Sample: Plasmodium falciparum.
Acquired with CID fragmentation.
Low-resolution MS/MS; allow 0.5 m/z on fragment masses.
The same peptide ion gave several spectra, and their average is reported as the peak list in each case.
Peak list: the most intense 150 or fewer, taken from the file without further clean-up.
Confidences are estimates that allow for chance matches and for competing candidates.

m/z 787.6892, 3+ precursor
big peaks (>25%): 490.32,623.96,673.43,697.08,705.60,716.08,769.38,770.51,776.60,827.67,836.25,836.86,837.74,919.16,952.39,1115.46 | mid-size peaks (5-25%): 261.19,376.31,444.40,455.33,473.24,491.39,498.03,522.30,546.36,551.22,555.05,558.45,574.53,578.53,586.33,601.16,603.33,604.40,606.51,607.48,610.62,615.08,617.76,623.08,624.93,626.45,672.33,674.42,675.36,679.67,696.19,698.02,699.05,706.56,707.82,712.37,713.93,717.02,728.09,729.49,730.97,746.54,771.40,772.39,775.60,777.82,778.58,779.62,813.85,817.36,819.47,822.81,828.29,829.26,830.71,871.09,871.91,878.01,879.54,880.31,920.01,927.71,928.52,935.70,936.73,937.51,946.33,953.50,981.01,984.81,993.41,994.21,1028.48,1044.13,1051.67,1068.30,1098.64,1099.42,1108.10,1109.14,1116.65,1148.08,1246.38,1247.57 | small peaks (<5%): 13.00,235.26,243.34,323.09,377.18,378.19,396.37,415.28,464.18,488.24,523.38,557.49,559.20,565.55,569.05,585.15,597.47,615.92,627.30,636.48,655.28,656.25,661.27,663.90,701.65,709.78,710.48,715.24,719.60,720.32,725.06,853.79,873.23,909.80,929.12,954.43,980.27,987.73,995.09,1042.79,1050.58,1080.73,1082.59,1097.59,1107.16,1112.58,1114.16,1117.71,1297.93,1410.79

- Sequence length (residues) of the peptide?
  21 amino acid residues.

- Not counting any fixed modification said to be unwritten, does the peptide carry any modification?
  No, none to report.

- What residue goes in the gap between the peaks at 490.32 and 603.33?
  The spacing comes out at 113.01. That corresponds to leucine or isoleucine (L/I), residue mass 113.08.

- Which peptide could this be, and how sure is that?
  HNFFSGGNDGNVYYVSLNDNK, 0.99

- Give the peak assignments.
  261.19 y2, 473.24 y4-NH3, 490.32 y4, 491.39 y4 isotope, 546.36 b4, 558.45 y9 2+, 574.53 b11 2+, 603.33 y5, 604.40 y5 isotope, 623.96 b12 2+, 672.33 y6-H2O or b6-H2O, 673.43 y6-NH3 or b6-NH3, 705.60 b13 2+, 836.25 b15 2+ or y15 2+, 936.73 b17 2+, 952.39 y8, 953.50 y8 isotope, 993.41 b18 2+, 1099.42 b20-NH3 2+ or b20-H2O 2+, 1108.10 b20 2+, 1112.58 y20 2+, 1115.46 y9, 1116.65 y9 isotope, 1246.38 b12